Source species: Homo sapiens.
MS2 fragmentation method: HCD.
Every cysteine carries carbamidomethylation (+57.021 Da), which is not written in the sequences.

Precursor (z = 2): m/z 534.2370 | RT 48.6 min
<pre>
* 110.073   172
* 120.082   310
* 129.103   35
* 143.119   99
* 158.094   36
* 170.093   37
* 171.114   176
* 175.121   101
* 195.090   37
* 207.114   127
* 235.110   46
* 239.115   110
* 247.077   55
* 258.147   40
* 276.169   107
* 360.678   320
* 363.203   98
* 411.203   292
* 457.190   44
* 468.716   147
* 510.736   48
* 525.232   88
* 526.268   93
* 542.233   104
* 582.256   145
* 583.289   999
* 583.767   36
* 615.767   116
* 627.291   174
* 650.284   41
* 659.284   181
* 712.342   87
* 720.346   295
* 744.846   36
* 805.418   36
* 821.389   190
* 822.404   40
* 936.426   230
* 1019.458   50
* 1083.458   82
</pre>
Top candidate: MDTHGYSTR, probability 0.99
Modified residues: none | Molecular formula: C43H66N14O16S | Monoisotopic mass: 1066.4502 Da | Protein: Receptor-type tyrosine-protein phosphatase U (PTPRU, Q92729) | Position in protein: 827-835 | Species: Homo sapiens | Stretches of unproven order: none
Fragment annotation: 110.07 (Imm-H), 158.09 (y1-NH3), 175.12 (y1), 195.09 (int HG), 239.12 (int TH), 247.08 (b2), 276.17 (y2), 360.68 (y6++), 363.20 (y3), 411.20 (y7++), 468.72 (y8++), 525.23 (prec-H2O++), 526.27 (y4), 583.29 (y5), 720.35 (y6), 936.43 (y8)